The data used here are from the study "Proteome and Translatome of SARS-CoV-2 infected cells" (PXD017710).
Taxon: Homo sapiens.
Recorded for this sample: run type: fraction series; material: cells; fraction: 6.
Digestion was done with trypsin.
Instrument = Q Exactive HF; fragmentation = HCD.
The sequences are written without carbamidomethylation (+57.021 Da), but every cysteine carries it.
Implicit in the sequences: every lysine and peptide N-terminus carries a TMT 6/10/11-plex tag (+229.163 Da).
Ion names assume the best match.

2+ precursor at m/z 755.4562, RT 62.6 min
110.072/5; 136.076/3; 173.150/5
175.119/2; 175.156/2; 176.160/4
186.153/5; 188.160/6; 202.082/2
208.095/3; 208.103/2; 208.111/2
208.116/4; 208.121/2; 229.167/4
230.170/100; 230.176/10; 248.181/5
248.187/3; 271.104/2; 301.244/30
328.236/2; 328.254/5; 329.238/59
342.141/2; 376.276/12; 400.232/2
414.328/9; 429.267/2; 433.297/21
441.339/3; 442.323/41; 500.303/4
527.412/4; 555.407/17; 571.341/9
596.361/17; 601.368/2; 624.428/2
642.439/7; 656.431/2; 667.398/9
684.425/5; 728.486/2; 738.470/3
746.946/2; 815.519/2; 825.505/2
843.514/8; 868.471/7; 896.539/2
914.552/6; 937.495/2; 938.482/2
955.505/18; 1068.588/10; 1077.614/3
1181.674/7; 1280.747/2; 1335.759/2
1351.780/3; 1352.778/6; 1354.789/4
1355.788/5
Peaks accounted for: 376.276 = y1, 433.297 = y2, 596.361 = y3, 667.398 = y4, 868.471 = y6, 955.505 = y7, 1068.588 = y8, 1181.674 = y9, 329.238 = b1, 442.323 = b2, 555.407 = b3, 642.439 = b4, 843.514 = b6, 914.552 = b7, 1077.614 = b8, 937.495 = y7-H2O, 938.482 = y7-NH3, 624.428 = b4-H2O, 738.470 = b5-H2O, 825.505 = b6-H2O, 896.539 = b7-H2O, 301.244 = a1, 414.328 = a2, 527.412 = a3, 815.519 = a6, 746.946 = precursor-NH3²⁺, 202.082 = int(SN), 136.076 = imm Y, 230.170 = tag ion
ID: VIISNSAYGK
Confidence in the match: 0.99
Alternative assignments: nothing close
Mods: only the fixed ones
Elemental formula: C63[13C]8H118N14[15N]2O19
Explained intensity: 77%
Bonds covered: 8 of 9
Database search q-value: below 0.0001
Organism: Homo sapiens
Stretches of unproven order: N5-S6